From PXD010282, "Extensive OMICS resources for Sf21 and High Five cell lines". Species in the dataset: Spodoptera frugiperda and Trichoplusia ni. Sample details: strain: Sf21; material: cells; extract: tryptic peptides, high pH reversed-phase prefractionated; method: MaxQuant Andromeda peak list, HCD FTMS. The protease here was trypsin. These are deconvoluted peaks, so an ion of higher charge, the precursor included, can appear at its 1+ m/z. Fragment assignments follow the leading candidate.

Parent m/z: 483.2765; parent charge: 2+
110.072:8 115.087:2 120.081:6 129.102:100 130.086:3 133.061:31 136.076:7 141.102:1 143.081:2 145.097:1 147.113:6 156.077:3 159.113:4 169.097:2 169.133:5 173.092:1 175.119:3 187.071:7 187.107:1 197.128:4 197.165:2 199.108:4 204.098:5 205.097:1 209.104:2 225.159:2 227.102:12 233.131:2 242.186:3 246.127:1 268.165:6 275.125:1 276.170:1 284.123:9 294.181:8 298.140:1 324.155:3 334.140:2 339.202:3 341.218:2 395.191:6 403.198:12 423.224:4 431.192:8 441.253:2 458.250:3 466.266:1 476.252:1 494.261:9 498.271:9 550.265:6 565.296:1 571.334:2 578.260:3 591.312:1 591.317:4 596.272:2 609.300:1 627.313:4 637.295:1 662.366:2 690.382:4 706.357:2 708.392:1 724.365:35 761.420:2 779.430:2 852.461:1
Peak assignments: 147.113 [y(1)], 294.181 [y(2)], 441.253 [y(3)], 498.271 [y(4)], 627.313 [y(5)], 724.365 [y(6)], 852.461 [y(7)], 242.186 [b(2)], 129.102 [y(1)-H2O], 130.086 [y(1)-NH3], 276.170 [y(2)-H2O], 609.300 [y(5)-H2O], 706.357 [y(6)-H2O], 225.159 [b(2)-NH3], 284.123 [internal PEG], 334.140 [internal EGF], 431.192 [internal PEGF], 578.260 [internal PEGFF], 120.081 [F immonium]
Top hit: LKPEGFFK (prob. 99%)
Elemental formula: C48H72N10O11
Monoisotopic mass: 964.5382 Da
Cleavages seen: 7 of 7
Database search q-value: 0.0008
Neutral mass: 964.538 Da